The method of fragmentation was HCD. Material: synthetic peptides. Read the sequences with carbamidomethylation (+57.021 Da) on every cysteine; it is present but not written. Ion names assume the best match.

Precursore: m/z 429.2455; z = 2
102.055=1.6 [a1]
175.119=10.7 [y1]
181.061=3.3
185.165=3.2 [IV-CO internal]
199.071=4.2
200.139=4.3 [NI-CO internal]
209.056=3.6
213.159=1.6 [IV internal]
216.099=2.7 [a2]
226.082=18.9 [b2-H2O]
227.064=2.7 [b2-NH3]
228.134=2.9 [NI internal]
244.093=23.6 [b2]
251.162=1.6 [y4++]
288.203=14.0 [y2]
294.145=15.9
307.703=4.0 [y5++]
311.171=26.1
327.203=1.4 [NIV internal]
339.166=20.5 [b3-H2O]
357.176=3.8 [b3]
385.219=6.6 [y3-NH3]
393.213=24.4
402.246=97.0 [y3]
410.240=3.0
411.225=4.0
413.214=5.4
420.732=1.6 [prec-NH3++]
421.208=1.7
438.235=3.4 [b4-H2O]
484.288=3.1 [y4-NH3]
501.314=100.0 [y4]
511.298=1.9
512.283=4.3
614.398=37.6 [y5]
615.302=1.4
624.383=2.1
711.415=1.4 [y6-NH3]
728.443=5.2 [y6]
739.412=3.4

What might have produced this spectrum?
ENIVNIR
Assignment confidence: almost certain, 99%

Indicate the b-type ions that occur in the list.
b2 and b3.